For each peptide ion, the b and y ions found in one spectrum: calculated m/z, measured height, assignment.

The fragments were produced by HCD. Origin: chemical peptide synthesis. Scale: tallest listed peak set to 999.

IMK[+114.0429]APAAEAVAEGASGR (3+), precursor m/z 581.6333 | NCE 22
mass:232.140 | I:50 | assignment:y2
mass:245.132 | I:50 | assignment:b2
mass:288.640 | I:10 | assignment:y6^2
mass:319.172 | I:80 | assignment:y3
mass:324.159 | I:60 | assignment:y7^2
mass:363.702 | I:10 | assignment:b6^2
mass:373.693 | I:60 | assignment:y8^2
mass:390.210 | I:110 | assignment:y4
mass:399.221 | I:40 | assignment:b7^2
mass:409.212 | I:30 | assignment:y9^2
mass:447.231 | I:619 | assignment:y5
mass:463.742 | I:290 | assignment:b8^2
mass:487.270 | I:40 | assignment:b3
mass:499.260 | I:689 | assignment:b9^2
mass:509.252 | I:10 | assignment:y11^2
mass:548.795 | I:400 | assignment:b10^2
mass:558.307 | I:80 | assignment:b4
mass:576.274 | I:619 | assignment:y6
mass:584.313 | I:180 | assignment:b11^2
mass:593.297 | I:40 | assignment:y13^2
mass:628.815 | I:20 | assignment:y14^2
mass:647.311 | I:999 | assignment:y7
mass:648.834 | I:80 | assignment:b12^2
mass:677.345 | I:40 | assignment:b13^2
mass:712.864 | I:20 | assignment:b14^2
mass:726.397 | I:40 | assignment:b6
mass:746.379 | I:260 | assignment:y8
mass:749.884 | I:80 | assignment:y15^2
mass:756.380 | I:20 | assignment:b15^2
mass:797.434 | I:80 | assignment:b7
mass:815.404 | I:30 | assignment:y16^2
mass:817.416 | I:100 | assignment:y9
mass:926.476 | I:100 | assignment:b8
mass:946.459 | I:20 | assignment:y10
mass:997.514 | I:340 | assignment:b9
mass:1017.496 | I:10 | assignment:y11
mass:1096.582 | I:80 | assignment:b10
mass:1185.586 | I:20 | assignment:y13

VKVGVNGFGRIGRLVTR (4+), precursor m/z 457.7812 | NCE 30
mass:175.119 | I:10 | assignment:y1
mass:228.171 | I:40 | assignment:b2
mass:327.239 | I:20 | assignment:b3
mass:449.265 | I:20 | assignment:y12^3
mass:482.288 | I:20 | assignment:y13^3
mass:501.295 | I:340 | assignment:y14^3
mass:534.318 | I:999 | assignment:y15^3
mass:577.016 | I:100 | assignment:y16^3
mass:673.394 | I:10 | assignment:y12^2

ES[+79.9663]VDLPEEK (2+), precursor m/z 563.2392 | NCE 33
mass:147.113 | I:180 | assignment:y1
mass:276.155 | I:180 | assignment:y2
mass:297.048 | I:20 | assignment:b2
mass:405.198 | I:50 | assignment:y3
mass:502.251 | I:999 | assignment:y4
mass:511.144 | I:20 | assignment:b4
mass:615.335 | I:250 | assignment:y5
mass:730.362 | I:400 | assignment:y6
mass:829.430 | I:40 | assignment:y7
mass:996.429 | I:20 | assignment:y8

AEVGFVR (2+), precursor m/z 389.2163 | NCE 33
mass:175.119 | I:240 | assignment:y1
mass:201.087 | I:539 | assignment:b2
mass:274.187 | I:60 | assignment:y2
mass:421.256 | I:120 | assignment:y3
mass:478.277 | I:889 | assignment:y4
mass:577.346 | I:999 | assignment:y5
mass:706.388 | I:200 | assignment:y6

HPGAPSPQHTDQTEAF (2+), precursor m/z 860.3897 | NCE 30
mass:166.086 | I:40 | assignment:y1
mass:235.119 | I:999 | assignment:b2
mass:237.123 | I:40 | assignment:y2
mass:363.178 | I:190 | assignment:b4
mass:547.262 | I:60 | assignment:b6
mass:563.257 | I:40 | assignment:b11^2
mass:627.286 | I:140 | assignment:b12^2
mass:677.810 | I:110 | assignment:b13^2
mass:742.332 | I:310 | assignment:b14^2
mass:772.374 | I:100 | assignment:b8
mass:777.850 | I:280 | assignment:b15^2
mass:791.860 | I:210 | assignment:y15^2
mass:909.433 | I:70 | assignment:b9
mass:948.406 | I:110 | assignment:y8
mass:1010.480 | I:50 | assignment:b10
mass:1173.517 | I:130 | assignment:y10
mass:1253.566 | I:30 | assignment:b12
mass:1357.602 | I:110 | assignment:y12
mass:1428.639 | I:40 | assignment:y13
mass:1485.661 | I:170 | assignment:y14
mass:1582.713 | I:40 | assignment:y15

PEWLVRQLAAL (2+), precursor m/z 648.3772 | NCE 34
mass:132.102 | I:629 | assignment:y1
mass:203.139 | I:260 | assignment:y2
mass:227.103 | I:829 | assignment:b2
mass:413.182 | I:420 | assignment:b3
mass:455.251 | I:589 | assignment:b7^2
mass:511.793 | I:280 | assignment:b8^2
mass:526.266 | I:80 | assignment:b4
mass:547.311 | I:180 | assignment:b9^2
mass:582.830 | I:70 | assignment:b10^2
mass:671.420 | I:290 | assignment:y6
mass:770.488 | I:599 | assignment:y7
mass:781.436 | I:130 | assignment:b6
mass:883.572 | I:549 | assignment:y8
mass:909.494 | I:190 | assignment:b7
mass:1022.578 | I:380 | assignment:b8
mass:1069.652 | I:999 | assignment:y9
mass:1093.615 | I:250 | assignment:b9
mass:1164.652 | I:130 | assignment:b10
mass:1198.694 | I:440 | assignment:y10

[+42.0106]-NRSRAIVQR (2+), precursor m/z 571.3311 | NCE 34
mass:175.119 | I:999 | assignment:y1
mass:303.178 | I:120 | assignment:y2
mass:313.162 | I:260 | assignment:b2
mass:400.194 | I:50 | assignment:b3
mass:402.246 | I:80 | assignment:y3
mass:415.254 | I:120 | assignment:y7^2
mass:484.275 | I:360 | assignment:b8^2
mass:515.330 | I:100 | assignment:y4
mass:586.367 | I:310 | assignment:y5
mass:829.500 | I:100 | assignment:y7

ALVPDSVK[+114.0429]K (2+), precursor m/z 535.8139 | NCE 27
mass:185.128 | I:450 | assignment:b2
mass:284.197 | I:130 | assignment:b3
mass:389.251 | I:30 | assignment:y2
mass:394.219 | I:639 | assignment:y6^2
mass:443.753 | I:170 | assignment:y7^2
mass:488.319 | I:10 | assignment:y3
mass:575.351 | I:60 | assignment:y4
mass:690.378 | I:50 | assignment:y5
mass:787.431 | I:999 | assignment:y6
mass:886.499 | I:80 | assignment:y7

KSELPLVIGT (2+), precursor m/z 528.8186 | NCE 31
mass:120.066 | I:240 | assignment:y1
mass:177.087 | I:210 | assignment:y2
mass:216.134 | I:20 | assignment:b2
mass:278.160 | I:30 | assignment:b5^2
mass:290.171 | I:50 | assignment:y3
mass:458.261 | I:150 | assignment:b4
mass:555.314 | I:30 | assignment:b5
mass:668.398 | I:420 | assignment:b6
mass:767.466 | I:999 | assignment:b7
mass:880.550 | I:220 | assignment:b8
mass:937.572 | I:60 | assignment:b9

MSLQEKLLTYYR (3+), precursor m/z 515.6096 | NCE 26
mass:175.119 | I:10 | assignment:y1
mass:219.080 | I:100 | assignment:b2
mass:301.650 | I:30 | assignment:y4^2
mass:338.182 | I:40 | assignment:y2
mass:358.192 | I:10 | assignment:y5^2
mass:415.726 | I:20 | assignment:b7^2
mass:460.222 | I:10 | assignment:b4
mass:472.268 | I:20 | assignment:b8^2
mass:478.782 | I:20 | assignment:y7^2
mass:501.246 | I:100 | assignment:y3
mass:543.303 | I:50 | assignment:y8^2
mass:602.293 | I:300 | assignment:y4
mass:607.332 | I:130 | assignment:y9^2
mass:663.874 | I:430 | assignment:y10^2
mass:707.390 | I:999 | assignment:y11^2
mass:715.377 | I:130 | assignment:y5
mass:717.360 | I:30 | assignment:b6
mass:828.461 | I:70 | assignment:y6
mass:830.444 | I:80 | assignment:b7
mass:943.528 | I:20 | assignment:b8
mass:956.556 | I:20 | assignment:y7
mass:1085.599 | I:30 | assignment:y8

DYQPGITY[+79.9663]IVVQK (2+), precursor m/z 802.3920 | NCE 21
mass:147.113 | I:20 | assignment:y1
mass:275.171 | I:40 | assignment:y2
mass:279.098 | I:160 | assignment:b2
mass:374.240 | I:40 | assignment:y3
mass:407.156 | I:340 | assignment:b3
mass:473.308 | I:30 | assignment:y4
mass:586.392 | I:10 | assignment:y5
mass:599.318 | I:959 | assignment:y10^2
mass:663.347 | I:220 | assignment:y11^2
mass:674.314 | I:80 | assignment:b6
mass:829.422 | I:40 | assignment:y6
mass:930.470 | I:190 | assignment:y7
mass:1043.554 | I:20 | assignment:y8
mass:1100.575 | I:30 | assignment:y9
mass:1131.476 | I:20 | assignment:b9
mass:1197.628 | I:999 | assignment:y10
mass:1230.544 | I:30 | assignment:b10
mass:1329.613 | I:30 | assignment:b11